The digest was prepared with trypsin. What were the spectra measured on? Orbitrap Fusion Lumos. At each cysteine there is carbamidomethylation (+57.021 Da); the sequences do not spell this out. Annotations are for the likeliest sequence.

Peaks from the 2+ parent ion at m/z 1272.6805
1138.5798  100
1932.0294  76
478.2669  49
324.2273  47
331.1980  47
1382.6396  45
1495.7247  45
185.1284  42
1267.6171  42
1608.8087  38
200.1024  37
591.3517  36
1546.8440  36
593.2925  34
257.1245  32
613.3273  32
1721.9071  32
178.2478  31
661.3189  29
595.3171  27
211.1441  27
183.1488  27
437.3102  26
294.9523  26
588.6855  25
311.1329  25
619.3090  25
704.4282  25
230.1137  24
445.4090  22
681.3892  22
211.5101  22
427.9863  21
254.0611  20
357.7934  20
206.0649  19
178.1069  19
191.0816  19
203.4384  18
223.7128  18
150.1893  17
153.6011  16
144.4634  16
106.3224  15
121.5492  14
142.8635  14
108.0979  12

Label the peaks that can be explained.
y3+ +PSK (331.1980), y4+ +F (478.2669), y5+ +D (593.2925), y10+ (1138.5798), y11+ +E (1267.6171), y12+ +D (1382.6396), y13+ +L (1495.7247), y14+ +L (1608.8087), y15+ +I (1721.9071), y17+ +PI (1932.0294), b2+ +AL (185.1284), b6+ (613.3273), b6-H2O+ (595.3171), int. PI-CO (183.1488), int. AQ (200.1024), int. PI (211.1441), int. QT (230.1137), int. QQ (257.1245), int. PII (324.2273), int. PIIL (437.3102), int. PTSFLD (661.3189)

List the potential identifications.
1. ALAQQTPIILLDEPTSFLDFPSK, 0.99

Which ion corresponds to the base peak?
mz=1138.5798; ion=y10+; description=the last 10 residues (PTSFLDFPSK), charge 1+

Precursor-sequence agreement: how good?
m/z calculated: 1272.6834. Resulting error: -2.3 ppm.